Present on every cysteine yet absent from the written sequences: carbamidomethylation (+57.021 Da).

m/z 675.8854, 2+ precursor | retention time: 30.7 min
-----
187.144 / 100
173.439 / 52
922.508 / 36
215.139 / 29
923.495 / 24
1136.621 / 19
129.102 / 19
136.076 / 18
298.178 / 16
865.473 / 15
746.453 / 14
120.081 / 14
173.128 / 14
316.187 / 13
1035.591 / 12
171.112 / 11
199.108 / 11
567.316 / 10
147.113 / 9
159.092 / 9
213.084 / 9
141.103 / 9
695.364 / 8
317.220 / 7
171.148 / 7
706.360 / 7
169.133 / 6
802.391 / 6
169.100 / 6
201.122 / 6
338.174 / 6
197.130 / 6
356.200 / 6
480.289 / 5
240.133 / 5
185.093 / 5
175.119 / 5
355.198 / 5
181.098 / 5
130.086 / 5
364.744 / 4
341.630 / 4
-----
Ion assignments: 147.113 [y1 +K] | 317.220 [y3 +GL] | 480.289 [y4 +Y] | 567.316 [y5 +S] | 695.364 [y6 +Q] | 865.473 [y8 +GI] | 922.508 [y9 +G] | 1035.591 [y10 +L] | 1136.621 [y11 +T] | 215.139 [b2 +TI] | 316.187 [b3 +T] | 129.102 [y1-H2O] | 130.086 [y1-NH3] | 197.130 [b2-H2O] | 298.178 [b3-H2O] | 187.144 [a2] | 171.112 [internal LG] | 136.076 [imm(Y)]
Best hit: TITLGGIQSYGLK (confidence 99%)
Formula: C61H103N15O19 | Calculated mass: 1349.7555 Da | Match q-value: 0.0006 | Organism: Fusobacterium nucleatum | Observed mass: 1349.756 Da | Residues whose order the peaks leave open: T1-I2, G6-I7, G11-L12

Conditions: The sample under study is from Fusobacterium nucleatum subsp. nucleatum ATCC 23726. Conditions of this sample: strain: ATCC 23726. Digestion enzyme: trypsin. Mass spectrometer Orbitrap Fusion, fragmentation HCD.